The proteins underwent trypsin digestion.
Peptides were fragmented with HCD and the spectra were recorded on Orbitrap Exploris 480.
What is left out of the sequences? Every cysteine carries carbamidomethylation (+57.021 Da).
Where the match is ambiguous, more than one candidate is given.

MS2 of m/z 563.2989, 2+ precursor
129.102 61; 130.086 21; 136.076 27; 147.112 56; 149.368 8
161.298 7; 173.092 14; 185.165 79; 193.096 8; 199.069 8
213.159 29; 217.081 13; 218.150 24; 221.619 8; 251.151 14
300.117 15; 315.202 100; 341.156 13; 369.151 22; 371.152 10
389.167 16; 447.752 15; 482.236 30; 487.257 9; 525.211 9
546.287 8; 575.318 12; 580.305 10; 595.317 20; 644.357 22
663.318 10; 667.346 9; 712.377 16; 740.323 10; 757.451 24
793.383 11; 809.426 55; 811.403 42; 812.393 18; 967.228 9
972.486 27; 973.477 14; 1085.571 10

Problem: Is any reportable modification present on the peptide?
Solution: None to report.

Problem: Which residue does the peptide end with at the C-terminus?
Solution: Lysine (K)

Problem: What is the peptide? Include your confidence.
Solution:
  GSSHLLTDPAK, probability 0.99

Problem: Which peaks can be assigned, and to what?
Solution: y1-H2O 129.102, y1-NH3 130.086, y1 147.112, int. TD 217.081, y2 218.150, int. HL 251.151, y3 315.202, a4 341.156, b4 369.151, y8²⁺ 447.752, b5 482.236, b6 595.317, y6 644.357, y7 757.451, b8-H2O 793.383, b8 811.403

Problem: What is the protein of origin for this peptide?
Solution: Quinone-dependent D-lactate dehydrogenase (dld, P06149, Escherichia coli), residues 21 to 31.

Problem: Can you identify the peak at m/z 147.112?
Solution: m/z 147.112 is labelled y1, which refers to the last residue (K), charge 1+.